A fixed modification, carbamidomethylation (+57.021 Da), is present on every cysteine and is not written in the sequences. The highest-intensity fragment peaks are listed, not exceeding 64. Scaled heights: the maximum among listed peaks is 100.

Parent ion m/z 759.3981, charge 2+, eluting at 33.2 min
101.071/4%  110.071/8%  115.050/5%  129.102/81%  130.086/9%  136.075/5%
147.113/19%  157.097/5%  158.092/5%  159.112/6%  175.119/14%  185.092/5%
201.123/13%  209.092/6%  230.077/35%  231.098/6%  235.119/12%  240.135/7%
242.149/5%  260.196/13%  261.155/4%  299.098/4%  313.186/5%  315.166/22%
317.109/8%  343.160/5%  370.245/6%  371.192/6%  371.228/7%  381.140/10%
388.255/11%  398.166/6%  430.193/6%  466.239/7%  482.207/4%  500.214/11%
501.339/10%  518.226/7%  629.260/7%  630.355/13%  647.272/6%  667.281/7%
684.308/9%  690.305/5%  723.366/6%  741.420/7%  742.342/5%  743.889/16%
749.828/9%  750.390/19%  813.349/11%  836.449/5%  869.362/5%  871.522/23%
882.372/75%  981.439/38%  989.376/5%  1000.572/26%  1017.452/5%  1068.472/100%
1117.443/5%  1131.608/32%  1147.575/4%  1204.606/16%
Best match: EEKMELQEIQLK
Certainty: 0.50
Alternative assignments: EEKMEIQEIQLK (0.50)
Precursor neutral mass: 1516.782 Da
Assignments (best match): y1-18 129.10, y9 1131.61, y8 1000.57, y7 871.52, y1 147.11, p-18^2 750.39, y2 260.20, y10^2 630.36, b4-18 500.21, y3 388.26, y4 501.34, y1-17 130.09, y3-17 371.23, b5-18 629.26, b4 518.23, y6-17 741.42, b5 647.27, y3-18 370.25, internal-ELQ 371.19, a2 231.10, b8 1017.45, b6-18 742.34, imm(Q) 101.07

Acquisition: The origin of the sample is Homo sapiens. The digestion used trypsin. Spectra were recorded on Q Exactive using HCD fragmentation.